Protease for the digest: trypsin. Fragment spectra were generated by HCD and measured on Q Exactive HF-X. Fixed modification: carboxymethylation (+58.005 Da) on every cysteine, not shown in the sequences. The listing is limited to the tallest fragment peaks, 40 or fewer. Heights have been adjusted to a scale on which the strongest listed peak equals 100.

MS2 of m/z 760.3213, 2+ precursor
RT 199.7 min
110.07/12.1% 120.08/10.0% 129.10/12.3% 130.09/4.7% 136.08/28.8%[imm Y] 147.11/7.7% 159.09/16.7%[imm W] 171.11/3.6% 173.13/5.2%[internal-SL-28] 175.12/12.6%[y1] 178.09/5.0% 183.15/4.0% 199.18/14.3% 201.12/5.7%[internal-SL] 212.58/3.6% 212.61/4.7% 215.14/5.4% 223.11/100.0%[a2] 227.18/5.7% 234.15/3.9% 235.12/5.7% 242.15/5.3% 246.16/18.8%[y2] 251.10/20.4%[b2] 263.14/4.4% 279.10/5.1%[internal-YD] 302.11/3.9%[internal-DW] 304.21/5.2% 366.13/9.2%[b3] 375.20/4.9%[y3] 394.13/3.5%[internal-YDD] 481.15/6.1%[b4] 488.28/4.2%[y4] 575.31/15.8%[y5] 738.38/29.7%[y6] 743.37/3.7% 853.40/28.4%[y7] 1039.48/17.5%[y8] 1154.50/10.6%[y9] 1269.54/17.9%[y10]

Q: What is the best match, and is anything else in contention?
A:
1. SYDDWDYSLEAR (confidence 99%)

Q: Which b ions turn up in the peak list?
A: b2, b3 and b4.

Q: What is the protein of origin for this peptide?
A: Glutamate receptor ionotropic, NMDA 2A (Grin2a, P35436, Mus musculus), residues 280 to 291 (shared; other genes: 1).

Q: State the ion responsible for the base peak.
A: m/z 223.11 is assigned as a2, that is, the first 2 residues (SY), charge 1+, minus CO.